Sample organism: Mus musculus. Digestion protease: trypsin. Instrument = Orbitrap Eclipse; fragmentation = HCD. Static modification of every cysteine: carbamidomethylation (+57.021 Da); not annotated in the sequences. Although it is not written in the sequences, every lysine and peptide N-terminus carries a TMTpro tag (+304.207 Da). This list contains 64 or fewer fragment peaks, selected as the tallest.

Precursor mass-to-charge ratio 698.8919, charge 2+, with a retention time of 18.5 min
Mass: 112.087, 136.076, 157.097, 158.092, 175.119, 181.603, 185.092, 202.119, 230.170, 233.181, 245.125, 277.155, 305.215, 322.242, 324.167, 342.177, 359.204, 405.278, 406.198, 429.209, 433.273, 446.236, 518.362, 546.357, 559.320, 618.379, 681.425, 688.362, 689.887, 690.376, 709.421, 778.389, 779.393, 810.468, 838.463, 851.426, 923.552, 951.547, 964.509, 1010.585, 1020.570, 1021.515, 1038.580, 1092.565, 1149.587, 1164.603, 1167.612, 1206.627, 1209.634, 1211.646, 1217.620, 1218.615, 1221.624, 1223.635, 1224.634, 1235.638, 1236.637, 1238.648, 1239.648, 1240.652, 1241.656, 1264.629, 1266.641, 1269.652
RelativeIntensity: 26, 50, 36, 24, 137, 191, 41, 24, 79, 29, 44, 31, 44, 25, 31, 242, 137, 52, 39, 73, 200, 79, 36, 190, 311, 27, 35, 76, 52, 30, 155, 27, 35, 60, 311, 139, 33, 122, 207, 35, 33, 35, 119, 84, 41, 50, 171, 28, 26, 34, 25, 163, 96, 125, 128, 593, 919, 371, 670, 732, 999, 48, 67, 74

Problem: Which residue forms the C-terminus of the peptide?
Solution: Arginine [R].

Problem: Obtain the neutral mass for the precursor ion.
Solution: 1395.769 Da, from (m/z − 1.00728) × 2.

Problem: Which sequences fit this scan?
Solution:
1) QLYELSPSR	very strong, 99%

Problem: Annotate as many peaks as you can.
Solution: 112.087 [immonium R-NH3], 136.076 [immonium Y], 158.092 [y1-NH3+], 175.119 [y1+], 245.125 [y2-NH3+], 305.215 [cleaved tag], 342.177 [y3-NH3+], 359.204 [y3+], 405.278 [a1+], 406.198 [int. LYE], 429.209 [y4-NH3+], 433.273 [b1+], 446.236 [y4+], 518.362 [a2+], 546.357 [b2+], 559.320 [y5+], 681.425 [a3+], 688.362 [y6+], 689.887 [p-H2O++], 690.376 [p-NH3++], 709.421 [b3+], 810.468 [a4+], 838.463 [b4+], 851.426 [y7+], 923.552 [a5+], 951.547 [b5+], 964.509 [y8+], 1010.585 [a6+], 1020.570 [b6-H2O+], 1038.580 [b6+]

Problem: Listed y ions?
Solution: y1, y3, y4, y5, y6, y7 and y8.

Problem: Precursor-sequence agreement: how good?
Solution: The calculated m/z is 698.8914, so the error is +0.7 ppm.

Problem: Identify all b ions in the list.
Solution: b1, b2, b3, b4, b5 and b6.